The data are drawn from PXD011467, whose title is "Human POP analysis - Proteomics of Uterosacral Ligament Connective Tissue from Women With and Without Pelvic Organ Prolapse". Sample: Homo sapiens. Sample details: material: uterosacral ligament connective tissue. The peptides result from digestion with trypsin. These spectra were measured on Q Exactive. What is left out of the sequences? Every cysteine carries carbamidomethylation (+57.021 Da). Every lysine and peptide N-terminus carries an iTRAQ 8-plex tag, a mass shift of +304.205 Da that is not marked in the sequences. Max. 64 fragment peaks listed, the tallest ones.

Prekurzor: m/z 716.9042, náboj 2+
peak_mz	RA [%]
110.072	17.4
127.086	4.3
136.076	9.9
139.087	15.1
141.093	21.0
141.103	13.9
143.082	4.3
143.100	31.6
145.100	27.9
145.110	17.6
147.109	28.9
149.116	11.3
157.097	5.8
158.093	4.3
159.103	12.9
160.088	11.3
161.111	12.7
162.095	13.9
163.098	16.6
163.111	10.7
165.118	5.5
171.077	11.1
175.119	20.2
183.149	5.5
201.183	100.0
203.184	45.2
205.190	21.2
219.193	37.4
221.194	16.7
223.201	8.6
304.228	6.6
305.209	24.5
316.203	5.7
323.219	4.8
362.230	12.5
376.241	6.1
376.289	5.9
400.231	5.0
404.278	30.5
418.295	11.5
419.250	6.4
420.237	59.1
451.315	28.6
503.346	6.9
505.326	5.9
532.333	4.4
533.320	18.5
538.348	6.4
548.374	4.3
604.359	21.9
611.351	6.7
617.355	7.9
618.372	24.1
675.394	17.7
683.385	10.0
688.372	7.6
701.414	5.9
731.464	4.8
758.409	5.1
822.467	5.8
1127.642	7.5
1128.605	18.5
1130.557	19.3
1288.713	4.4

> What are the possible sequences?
{"DLAAFCK": 0.99}

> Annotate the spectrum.
- intact tag, 305.209
- b1, 420.237
- y1, 451.315
- a2, 505.326
- b2, 533.320
- b3, 604.359
- y2, 611.351
- b4, 675.394
- y3, 758.409
- b5, 822.467

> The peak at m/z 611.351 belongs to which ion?
m/z 611.351 is due to y2, that is, the last 2 residues (CK), charge 1+.